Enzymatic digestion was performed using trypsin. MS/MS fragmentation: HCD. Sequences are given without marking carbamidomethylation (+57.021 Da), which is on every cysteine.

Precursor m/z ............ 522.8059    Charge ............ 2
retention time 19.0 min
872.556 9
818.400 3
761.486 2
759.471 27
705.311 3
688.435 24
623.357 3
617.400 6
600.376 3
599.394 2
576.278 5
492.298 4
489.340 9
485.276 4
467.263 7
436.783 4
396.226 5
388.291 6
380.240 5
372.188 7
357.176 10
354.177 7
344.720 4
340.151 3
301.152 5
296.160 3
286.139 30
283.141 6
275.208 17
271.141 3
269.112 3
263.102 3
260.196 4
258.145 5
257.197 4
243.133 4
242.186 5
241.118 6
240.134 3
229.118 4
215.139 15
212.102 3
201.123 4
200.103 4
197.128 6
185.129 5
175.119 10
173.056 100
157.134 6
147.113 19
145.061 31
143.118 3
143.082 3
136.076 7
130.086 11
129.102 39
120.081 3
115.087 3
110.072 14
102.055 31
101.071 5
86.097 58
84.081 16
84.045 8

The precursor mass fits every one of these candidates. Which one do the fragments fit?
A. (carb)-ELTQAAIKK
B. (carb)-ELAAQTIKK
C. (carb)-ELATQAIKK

(carb)-ELAAQTIKK, labeled B. Matches among the b and y ions: 9 for A, 14 for B and 12 for C.

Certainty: 0.99
Assigned peaks: 84.045 is Imm-E-H2O; 84.081 is Imm-K-NH3; 86.097 is Imm-L/I; 101.071 is Imm-Q; 102.055 is Imm-E; 115.087 is internal AA-CO; 129.102 is y1-H2O; 130.086 is y1-NH3; 143.082 is internal AA; 145.061 is a1; 147.113 is y1; 157.134 is internal LA-CO; 173.056 is b1; 185.129 is internal LA; 197.128 is internal TI-H2O; 200.103 is internal AQ; 215.139 is internal TI; 242.186 is internal IK; 257.197 is y2-H2O; 258.145 is a2; 271.141 is internal AAQ; 275.208 is y2; 283.141 is internal AQT-H2O; 286.139 is b2; 301.152 is internal AQT; 344.720 is y6++; 357.176 is b3; 372.188 is internal AAQT; 380.240 is y7++; 388.291 is y3; 436.783 is y8++; 489.340 is y4; 600.376 is y5-NH3; 617.400 is y5; 688.435 is y6; 759.471 is y7; 872.556 is y8